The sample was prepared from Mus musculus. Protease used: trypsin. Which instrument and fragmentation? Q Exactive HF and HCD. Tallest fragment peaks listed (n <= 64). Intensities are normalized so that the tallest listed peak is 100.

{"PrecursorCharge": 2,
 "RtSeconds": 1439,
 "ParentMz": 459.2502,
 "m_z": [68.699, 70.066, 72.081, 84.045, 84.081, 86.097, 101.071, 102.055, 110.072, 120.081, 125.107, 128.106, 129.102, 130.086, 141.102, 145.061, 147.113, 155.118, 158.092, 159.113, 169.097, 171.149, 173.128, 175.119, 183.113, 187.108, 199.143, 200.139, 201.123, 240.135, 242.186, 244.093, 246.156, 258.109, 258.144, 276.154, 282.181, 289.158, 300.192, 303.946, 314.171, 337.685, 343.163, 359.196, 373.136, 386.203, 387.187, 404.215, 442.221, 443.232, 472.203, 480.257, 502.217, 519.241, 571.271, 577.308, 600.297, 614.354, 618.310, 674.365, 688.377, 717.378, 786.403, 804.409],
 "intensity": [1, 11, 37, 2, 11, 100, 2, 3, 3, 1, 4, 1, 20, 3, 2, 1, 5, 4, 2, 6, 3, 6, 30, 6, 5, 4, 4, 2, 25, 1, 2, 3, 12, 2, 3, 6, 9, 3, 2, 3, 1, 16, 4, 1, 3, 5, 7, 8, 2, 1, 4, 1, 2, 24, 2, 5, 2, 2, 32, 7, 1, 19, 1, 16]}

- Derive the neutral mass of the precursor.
  916.486 Da = 2 × (m/z − 1.00728).

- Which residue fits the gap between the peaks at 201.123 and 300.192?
  The gap is 99.069, which matches valine (V), residue mass 99.068.

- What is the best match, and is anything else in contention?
  1) LSVVDQEK	near certain, 99%

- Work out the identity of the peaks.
  - 147.113: y1
- 276.154: y2
- 404.215: y3
- 519.241: y4
- 618.310: y5
- 717.378: y6
- 359.196: y6^2+
- 804.409: y7
- 201.123: b2
- 300.192: b3
- 129.102: y1-H2O
- 130.086: y1-NH3
- 258.144: y2-H2O
- 386.203: y3-H2O
- 387.187: y3-NH3
- 502.217: y4-NH3
- 600.297: y5-H2O
- 786.403: y7-H2O
- 183.113: b2-H2O
- 282.181: b3-H2O
- 173.128: a2
- 159.113: internal-SV-CO
- 169.097: internal-SV-H2O
- 171.149: internal-VV-CO
- 187.108: internal-SV
- 199.143: internal-VV
- 244.093: internal-DQ
- 258.109: internal-QE
- 314.171: internal-VVD
- 343.163: internal-VDQ
- 373.136: internal-DQE
- 472.203: internal-VDQE
- 72.081: imm V
- 84.045: imm E-H2O
- 84.081: imm K-NH3
- 86.097: imm L/I
- 101.071: imm Q
- 102.055: imm E

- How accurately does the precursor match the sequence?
  That is an error of -0.8 ppm, since the calculated m/z is 459.2506.

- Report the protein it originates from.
  Beta-enolase (Eno3, P21550), residues 82 to 89.

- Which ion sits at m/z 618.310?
  The signal at m/z 618.310 is annotated y5: the last 5 residues (VDQEK), charge 1+.